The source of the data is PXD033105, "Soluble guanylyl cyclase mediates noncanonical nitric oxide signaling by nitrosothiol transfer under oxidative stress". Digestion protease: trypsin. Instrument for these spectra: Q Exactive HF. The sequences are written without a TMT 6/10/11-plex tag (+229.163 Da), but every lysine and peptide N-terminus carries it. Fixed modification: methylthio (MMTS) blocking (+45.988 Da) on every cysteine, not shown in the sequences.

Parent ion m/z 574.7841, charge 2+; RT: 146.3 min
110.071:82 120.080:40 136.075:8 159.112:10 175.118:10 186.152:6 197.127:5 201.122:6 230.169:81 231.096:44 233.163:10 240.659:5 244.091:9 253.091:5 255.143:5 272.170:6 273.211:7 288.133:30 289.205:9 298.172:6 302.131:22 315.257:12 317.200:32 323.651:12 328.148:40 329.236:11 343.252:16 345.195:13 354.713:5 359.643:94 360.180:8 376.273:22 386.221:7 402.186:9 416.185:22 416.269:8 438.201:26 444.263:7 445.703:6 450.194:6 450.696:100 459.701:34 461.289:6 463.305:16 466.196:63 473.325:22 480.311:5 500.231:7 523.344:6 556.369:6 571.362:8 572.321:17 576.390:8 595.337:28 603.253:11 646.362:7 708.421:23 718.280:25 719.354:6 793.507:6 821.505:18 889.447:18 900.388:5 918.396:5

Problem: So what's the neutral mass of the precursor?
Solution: 1147.554 Da, where the mass equals 2 times (m/z − 1.00728).

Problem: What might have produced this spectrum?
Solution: SCHDLSVL
How sure: good

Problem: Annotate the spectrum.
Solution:
| m/z | ion |
|---|---|
| 110.071 | immonium H |
| 201.122 | internal-LS |
| 230.169 | tag ion |
| 253.091 | internal-HD |
| 289.205 | a1 |
| 317.200 | b1 |
| 359.643 | b4++ |
| 416.185 | b5++ |
| 438.201 | a2 |
| 450.696 | b6-H2O++ |
| 459.701 | b6++ |
| 466.196 | b2 |
| 500.231 | b7-H2O++ |
| 603.253 | b3 |
| 718.280 | b4 |
| 900.388 | b6-H2O |
| 918.396 | b6 |

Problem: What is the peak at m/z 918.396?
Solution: Ion b6 is the peak at m/z 918.396: the first 6 residues (SCHDLS), charge 1+.